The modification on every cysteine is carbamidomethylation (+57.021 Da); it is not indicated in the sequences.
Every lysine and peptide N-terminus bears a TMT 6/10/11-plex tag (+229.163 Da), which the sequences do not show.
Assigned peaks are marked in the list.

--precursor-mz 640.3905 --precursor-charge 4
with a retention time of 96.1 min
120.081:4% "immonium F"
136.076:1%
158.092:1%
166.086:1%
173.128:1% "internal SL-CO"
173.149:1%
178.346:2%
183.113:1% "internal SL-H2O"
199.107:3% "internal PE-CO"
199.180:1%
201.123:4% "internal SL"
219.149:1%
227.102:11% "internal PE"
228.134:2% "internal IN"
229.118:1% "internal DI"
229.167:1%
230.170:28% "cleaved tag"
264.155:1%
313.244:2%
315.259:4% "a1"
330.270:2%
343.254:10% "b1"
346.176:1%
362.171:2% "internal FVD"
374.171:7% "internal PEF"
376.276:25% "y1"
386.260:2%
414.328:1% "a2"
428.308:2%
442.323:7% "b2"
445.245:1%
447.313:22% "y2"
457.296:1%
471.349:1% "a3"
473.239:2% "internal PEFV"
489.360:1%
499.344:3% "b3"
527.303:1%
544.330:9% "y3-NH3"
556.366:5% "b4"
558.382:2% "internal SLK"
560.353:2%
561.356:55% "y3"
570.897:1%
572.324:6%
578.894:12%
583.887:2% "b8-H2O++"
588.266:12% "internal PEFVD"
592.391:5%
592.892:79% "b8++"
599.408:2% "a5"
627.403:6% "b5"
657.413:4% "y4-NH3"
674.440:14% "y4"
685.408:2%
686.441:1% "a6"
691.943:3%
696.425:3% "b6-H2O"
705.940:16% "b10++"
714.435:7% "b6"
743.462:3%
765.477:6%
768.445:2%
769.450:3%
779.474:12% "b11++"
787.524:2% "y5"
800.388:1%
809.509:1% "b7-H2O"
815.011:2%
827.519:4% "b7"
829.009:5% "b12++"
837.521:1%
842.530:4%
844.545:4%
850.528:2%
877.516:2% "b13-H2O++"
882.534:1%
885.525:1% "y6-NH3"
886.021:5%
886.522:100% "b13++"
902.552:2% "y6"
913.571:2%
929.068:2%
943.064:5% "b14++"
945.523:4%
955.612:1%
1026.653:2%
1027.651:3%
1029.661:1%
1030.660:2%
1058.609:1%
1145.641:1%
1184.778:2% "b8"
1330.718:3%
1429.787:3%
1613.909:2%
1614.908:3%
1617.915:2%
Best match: LVGGASLKPEFVDIINAK
How sure: very strong, 99%
Precursor mass error: -4.8 ppm; Matched intensity: 80%; Backbone bonds with an ion: 16 of 17; Specificity: one end was not made by the enzyme; Residues the ladder does not order: P9-E10

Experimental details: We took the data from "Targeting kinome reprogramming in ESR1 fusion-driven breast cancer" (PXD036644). Organisms in this study: Homo sapiens and Mus musculus. Experimental condition: material: patient-derived xenograft tumor; clinical group: ER-positive breast cancer; fraction: 04. Peptides were produced with trypsin as the protease. MS2 spectra: HCD, acquired on LTQ Orbitrap.